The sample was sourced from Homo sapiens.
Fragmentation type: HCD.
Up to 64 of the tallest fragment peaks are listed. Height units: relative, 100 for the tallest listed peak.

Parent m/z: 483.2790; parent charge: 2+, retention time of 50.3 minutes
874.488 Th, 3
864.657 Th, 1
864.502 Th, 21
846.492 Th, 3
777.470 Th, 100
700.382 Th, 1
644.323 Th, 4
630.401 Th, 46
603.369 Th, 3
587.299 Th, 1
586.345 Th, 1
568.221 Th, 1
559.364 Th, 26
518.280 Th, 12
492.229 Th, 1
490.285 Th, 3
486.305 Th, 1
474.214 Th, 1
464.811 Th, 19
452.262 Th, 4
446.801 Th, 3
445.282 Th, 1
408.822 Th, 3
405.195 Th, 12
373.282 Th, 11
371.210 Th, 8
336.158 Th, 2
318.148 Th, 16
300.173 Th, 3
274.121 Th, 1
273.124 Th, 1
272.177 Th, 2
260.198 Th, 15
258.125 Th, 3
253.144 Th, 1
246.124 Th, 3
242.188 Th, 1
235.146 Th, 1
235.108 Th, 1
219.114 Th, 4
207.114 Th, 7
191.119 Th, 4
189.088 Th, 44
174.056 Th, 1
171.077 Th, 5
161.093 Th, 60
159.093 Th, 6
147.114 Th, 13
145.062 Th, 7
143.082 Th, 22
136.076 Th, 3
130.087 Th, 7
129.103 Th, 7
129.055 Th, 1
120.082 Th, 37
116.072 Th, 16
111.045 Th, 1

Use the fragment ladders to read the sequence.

Neutral precursor mass: 964.543 Da, from m/z 483.2790 at charge 2+.

From a start of water plus a proton (19.018), the y ions read from the C-terminal end:
y1 147.114: +128.096 = K
y2 260.198: +113.084 = L/I
y3 373.282: +113.084 = L/I
y4 559.364: +186.082 = W
y5 630.401: +71.037 = A
y6 777.470: +147.069 = F
y7 864.502: +87.032 = S
From the final y ion to the whole peptide (MH+): 101.05 = T

Stepping through the b ions from the N-terminus, beginning from a proton (1.007):
b2 189.088: +188.081 = maybe G + M, or S + T; order not shown
b3 336.158: +147.070 = F

The spectrum matches TSFAWLLK, whose calculated mass is 964.538 Da. The steps do not tell L from I, so the letters chosen there are not shown by the ladders.

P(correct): 0.99
Marked peaks: immonium F at 120.082; y1-H2O at 129.103; y1-NH3 at 130.087; y1 at 147.114; immonium W at 159.093; a2 at 161.093; b2-H2O at 171.077; b2 at 189.088; int(FA-CO) at 191.119; int(SF-CO) at 207.114; int(FA) at 219.114; int(SF) at 235.108; y2-H2O at 242.188; int(AW) at 258.125; y2 at 260.198; int(WL-CO) at 272.177; int(WL) at 300.173; b3-H2O at 318.148; b3 at 336.158; int(AWL) at 371.210; y3 at 373.282; int(FAW) at 405.195; int(SFAW) at 492.229; int(FAWL) at 518.280; y4 at 559.364; y5 at 630.401; y6 at 777.470; y7-H2O at 846.492; y7 at 864.502